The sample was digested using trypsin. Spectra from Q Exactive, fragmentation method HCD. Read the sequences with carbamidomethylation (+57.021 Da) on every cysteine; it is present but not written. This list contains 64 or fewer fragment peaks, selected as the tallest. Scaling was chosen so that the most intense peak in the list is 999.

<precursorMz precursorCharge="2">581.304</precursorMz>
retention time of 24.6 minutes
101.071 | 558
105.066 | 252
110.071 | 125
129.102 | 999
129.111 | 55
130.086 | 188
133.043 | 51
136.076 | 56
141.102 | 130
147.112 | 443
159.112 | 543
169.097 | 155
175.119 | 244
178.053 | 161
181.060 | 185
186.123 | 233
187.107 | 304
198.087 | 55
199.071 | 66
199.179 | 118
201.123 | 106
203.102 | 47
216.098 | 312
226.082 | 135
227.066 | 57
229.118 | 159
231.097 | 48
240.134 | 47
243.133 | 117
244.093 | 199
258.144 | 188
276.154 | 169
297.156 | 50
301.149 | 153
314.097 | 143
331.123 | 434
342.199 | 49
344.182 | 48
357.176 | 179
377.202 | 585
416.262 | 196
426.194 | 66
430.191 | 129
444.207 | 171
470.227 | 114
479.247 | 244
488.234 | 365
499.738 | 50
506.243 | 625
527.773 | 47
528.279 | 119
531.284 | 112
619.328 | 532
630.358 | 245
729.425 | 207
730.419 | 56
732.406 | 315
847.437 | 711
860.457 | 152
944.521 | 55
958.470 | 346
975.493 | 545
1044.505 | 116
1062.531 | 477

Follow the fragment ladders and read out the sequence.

A precursor at m/z 581.304 with charge 2+ means a neutral mass of 1160.593 Da.

y series, read from the C-terminus, beginning at water plus a proton (19.018):
y1 147.112: +128.094 = K
y2 276.154: +129.042 = E
y3 377.202: +101.048 = T
y4 506.243: +129.041 = E
y5 619.328: +113.085 = L/I
y6 732.406: +113.078 = L/I
y7 847.437: +115.031 = D
y8 975.493: +128.056 = Q
y9 1062.531: +87.038 = S
MH+ exceeds the last y ion by 99.07, corresponding to V

b series, reading in from the N-terminus, initial value a proton (1.007):
b2 187.107: +186.100 = possibly S + V
b4 430.191: +243.084 = possibly D + Q, or E + N, or G + W

The match is the peptide VSQDLIETEK. Its calculated mass is 1160.592 Da. Telling L from I takes more than these masses.

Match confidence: high, 99%
Fragment assignments:
ion	m/z
imm(Q)	101.071
y1-H2O	129.102
y1-NH3	130.086
y1	147.112
a2	159.112
b2-H2O	169.097
b2	187.107
internal SQ-H2O	198.087
internal DL-CO	201.123
internal ET-CO	203.102
internal SQ	216.098
internal DL	229.118
internal ET	231.097
internal IE	243.133
internal QD	244.093
y2-H2O	258.144
y2	276.154
b3-H2O	297.156
internal SQD	331.123
internal DLI	342.199
internal IET	344.182
internal QDL	357.176
y3	377.202
b4	430.191
internal SQDL	444.207
y8-H2O^2+	479.247
y4-H2O	488.234
y4	506.243
y5	619.328
y6	732.406
y7	847.437
y8-NH3	958.470
y8	975.493
y9	1062.531